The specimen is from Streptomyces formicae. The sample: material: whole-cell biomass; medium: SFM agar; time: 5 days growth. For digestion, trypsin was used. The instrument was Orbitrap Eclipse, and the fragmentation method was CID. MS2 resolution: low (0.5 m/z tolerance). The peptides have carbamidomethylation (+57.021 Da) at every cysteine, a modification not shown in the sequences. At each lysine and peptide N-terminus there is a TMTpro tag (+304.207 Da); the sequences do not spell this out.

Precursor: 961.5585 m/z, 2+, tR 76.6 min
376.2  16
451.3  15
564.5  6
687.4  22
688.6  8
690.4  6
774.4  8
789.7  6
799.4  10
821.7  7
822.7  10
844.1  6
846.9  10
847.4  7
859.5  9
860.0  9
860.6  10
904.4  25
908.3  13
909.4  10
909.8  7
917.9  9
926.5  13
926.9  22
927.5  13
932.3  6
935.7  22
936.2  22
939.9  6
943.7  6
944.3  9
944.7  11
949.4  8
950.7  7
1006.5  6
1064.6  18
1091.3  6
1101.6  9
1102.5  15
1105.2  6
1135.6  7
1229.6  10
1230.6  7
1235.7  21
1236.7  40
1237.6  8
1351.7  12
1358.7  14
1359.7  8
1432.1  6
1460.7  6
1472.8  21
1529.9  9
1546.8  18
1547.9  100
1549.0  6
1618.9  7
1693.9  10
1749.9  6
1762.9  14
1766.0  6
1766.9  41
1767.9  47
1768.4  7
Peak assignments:
451.3,y1 +K
564.5,y2 +L
821.7,y4 +QE
950.7,y5 +E
1235.7,y8 +TAL
1546.8,y11 +PVD
774.4,y11++
376.2,b1 +A
687.4,b4 +PVD
859.5,b6 +TA
1101.6,b8 +LE
1229.6,b9 +Q
1358.7,b10 +E
1529.9,y11-NH3
688.6,b4 isotope
1230.6,b9 isotope
1359.7,b10 isotope
Peptide call: APVDTALEQELK, high, 99%
Chemical formula: C73[13C]14H146N16[15N]4O27
Explained intensity: 23%
Bonds covered: 8 of 11
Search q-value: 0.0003
Source protein: Outer membrane stress sensor protease DegS (KY5_2774, A0A291Q840)
Position in protein: 653-664
Species: Streptomyces formicae